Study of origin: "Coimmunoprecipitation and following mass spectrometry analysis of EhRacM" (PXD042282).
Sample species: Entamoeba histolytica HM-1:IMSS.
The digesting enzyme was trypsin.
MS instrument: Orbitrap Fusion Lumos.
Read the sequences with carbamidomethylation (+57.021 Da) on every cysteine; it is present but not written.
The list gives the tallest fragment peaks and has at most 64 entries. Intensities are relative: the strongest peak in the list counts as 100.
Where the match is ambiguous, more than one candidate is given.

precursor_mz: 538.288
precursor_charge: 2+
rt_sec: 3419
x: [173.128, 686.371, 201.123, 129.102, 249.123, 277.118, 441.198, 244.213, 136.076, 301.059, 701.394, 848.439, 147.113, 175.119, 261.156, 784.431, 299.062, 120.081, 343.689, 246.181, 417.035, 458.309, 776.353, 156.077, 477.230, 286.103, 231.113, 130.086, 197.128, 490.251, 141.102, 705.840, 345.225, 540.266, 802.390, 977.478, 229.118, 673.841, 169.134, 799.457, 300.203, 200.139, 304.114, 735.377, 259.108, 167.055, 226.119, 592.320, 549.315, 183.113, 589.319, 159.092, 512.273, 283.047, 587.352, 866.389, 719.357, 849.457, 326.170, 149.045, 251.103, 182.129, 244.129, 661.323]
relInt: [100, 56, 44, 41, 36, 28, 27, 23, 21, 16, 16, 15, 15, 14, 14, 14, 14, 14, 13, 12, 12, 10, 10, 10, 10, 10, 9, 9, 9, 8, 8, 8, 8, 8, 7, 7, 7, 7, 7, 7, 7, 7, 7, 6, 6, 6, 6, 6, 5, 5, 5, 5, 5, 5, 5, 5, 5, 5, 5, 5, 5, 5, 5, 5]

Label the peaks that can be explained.
147.113 y1, 246.181 y2, 490.251 y4, 589.319 y5, 686.371 y6, 343.689 y6^2, 799.457 y7, 277.118 b2, 129.102 y1-18, 130.086 y1-17, 259.108 b2-18, 249.123 a2, 326.170 int PVE, 441.198 int PVED, 540.266 int PVEDV, 120.081 immonium F

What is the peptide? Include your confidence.
  EFIPVEDVK (99%)

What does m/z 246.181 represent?
The signal at m/z 246.181 corresponds to y2, namely the last 2 residues (VK), charge 1+.